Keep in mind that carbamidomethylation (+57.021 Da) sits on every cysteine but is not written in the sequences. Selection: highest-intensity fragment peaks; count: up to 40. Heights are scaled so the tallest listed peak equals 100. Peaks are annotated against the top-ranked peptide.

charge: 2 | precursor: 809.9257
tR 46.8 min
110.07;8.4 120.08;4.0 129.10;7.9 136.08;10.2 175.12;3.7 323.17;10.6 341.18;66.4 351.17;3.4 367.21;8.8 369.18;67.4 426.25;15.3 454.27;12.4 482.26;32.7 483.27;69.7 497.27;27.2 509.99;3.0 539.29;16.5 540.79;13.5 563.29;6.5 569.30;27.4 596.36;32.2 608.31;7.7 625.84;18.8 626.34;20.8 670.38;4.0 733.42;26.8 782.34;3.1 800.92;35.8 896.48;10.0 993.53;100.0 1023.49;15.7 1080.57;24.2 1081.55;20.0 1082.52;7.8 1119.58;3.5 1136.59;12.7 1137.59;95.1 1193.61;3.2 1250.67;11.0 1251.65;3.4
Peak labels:
110.07,imm. H
136.08,imm. Y
175.12,y(1)
341.18,a(4)
351.17,b(4)-H2O
369.18,b(4)
426.25,y(4)
454.27,a(5)
482.26,b(5)
483.27,y(5)
497.27,y(9)^2
539.29,b(6)
540.79,y(10)^2
569.30,y(11)^2
596.36,y(6)
608.31,b(7)-H2O
625.84,y(12)^2
626.34,y(12)^2 M+1
733.42,y(7)
800.92,precursor-H2O^2
896.48,y(8)
993.53,y(9)
1023.49,b(10)
1080.57,y(10)
1119.58,y(11)-H2O
1136.59,b(11)
1137.59,y(11)
1193.61,b(12)
1250.67,y(12)
Peptide candidates:
1. [-17.0265]-QGSLLGSPYHLGPGPR	99%
Molecular formula: C73H111N21O21
Mass error: +6.5 ppm
Cleavages seen: 10 of 15
From protein: Transferrin receptor protein 2 (TFR2, Q9UP52)
Position in protein: 381-396

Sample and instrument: Sample organism: Homo sapiens. The fragmentation method was HCD.